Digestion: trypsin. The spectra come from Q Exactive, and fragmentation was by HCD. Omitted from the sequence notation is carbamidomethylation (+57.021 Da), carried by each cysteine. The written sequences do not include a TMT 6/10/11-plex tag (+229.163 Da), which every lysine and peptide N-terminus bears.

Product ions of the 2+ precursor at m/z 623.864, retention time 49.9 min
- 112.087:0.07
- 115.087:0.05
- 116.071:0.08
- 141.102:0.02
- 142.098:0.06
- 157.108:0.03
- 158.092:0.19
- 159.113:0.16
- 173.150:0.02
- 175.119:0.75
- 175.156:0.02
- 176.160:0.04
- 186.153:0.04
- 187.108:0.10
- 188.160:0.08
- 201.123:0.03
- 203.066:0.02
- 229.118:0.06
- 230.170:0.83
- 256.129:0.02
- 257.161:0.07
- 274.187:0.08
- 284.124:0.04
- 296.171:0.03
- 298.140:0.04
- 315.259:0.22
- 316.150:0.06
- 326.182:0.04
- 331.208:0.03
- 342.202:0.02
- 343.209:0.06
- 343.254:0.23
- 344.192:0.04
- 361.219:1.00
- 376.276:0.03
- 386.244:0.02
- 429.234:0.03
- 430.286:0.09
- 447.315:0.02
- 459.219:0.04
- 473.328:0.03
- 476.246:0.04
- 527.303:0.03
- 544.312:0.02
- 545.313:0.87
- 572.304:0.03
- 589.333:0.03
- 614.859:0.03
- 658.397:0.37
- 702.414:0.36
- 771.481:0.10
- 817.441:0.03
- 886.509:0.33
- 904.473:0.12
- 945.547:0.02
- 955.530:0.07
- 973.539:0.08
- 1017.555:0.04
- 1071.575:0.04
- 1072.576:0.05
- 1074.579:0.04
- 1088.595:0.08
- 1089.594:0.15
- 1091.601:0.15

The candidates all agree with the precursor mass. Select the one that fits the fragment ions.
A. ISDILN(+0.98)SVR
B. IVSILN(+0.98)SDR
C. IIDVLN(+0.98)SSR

Answer: A

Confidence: confident, 99%
Annotation:
  361.219 y3
  545.313 b3
  230.170 intact tag
  175.119 y1
  658.397 b4
  702.414 y6
  886.509 b6
  343.254 b1
  315.259 a1
  158.092 y1-NH3
  159.113 int(SV-CO)
  904.473 y8
  187.108 int(SV)
  771.481 b5
  430.286 b2
  973.539 b7
  274.187 y2
  257.161 y2-NH3
  955.530 b7-H2O
  112.087 immonium R-NH3
  343.209 y3-H2O
  229.118 int(DI)
  316.150 int(SDI)
  476.246 y4
  459.219 y4-NH3
  298.140 int(SDI-H2O)
  344.192 y3-NH3
  527.303 b3-H2O
  157.108 y1-H2O
  614.859 prec-H2O^2+
  589.333 y5
  817.441 y7
  201.123 int(DI-CO)
  429.234 int(SDIL)
  572.304 y5-NH3
  945.547 a7
  342.202 int(DIL)
  203.066 int(SD)